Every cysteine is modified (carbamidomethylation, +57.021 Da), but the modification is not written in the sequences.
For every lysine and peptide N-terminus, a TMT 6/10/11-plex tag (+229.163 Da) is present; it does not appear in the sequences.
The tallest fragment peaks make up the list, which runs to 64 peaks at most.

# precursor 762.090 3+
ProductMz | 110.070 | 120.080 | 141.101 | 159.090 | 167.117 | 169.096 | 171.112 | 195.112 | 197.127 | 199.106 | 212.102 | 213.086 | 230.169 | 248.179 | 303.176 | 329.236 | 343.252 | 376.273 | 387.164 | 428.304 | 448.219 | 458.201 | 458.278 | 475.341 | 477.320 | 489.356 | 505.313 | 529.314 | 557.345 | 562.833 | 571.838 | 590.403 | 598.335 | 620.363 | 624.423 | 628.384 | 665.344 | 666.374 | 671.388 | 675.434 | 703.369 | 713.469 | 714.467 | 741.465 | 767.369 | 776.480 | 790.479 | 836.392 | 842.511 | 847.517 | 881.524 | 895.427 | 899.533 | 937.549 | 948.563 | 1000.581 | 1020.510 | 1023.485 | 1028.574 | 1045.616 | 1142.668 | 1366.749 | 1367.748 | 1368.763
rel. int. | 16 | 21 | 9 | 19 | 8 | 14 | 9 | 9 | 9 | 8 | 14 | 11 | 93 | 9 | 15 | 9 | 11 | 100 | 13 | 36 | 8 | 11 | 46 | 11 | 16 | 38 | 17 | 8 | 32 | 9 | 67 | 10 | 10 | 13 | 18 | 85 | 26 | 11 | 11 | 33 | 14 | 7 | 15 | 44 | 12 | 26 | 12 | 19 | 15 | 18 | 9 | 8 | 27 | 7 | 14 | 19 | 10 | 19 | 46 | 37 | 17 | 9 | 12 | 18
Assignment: VVPVNGQELTTTITALDAGR [good, 90%]
Mods: only the fixed ones
Explained intensity: 14%
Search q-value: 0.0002
Observed mass: 2283.248 Da
Order not fixed by the main ion series: P3-V4, N5-I13, T14-D17, A18-R20
Matched peaks: {"intact tag": 230.169, "y3": 303.176, "b1": 329.236, "b2": 428.304, "b4": 624.423, "y7": 703.369}

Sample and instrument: Protein cleavage by trypsin. Peptide fragmentation: HCD.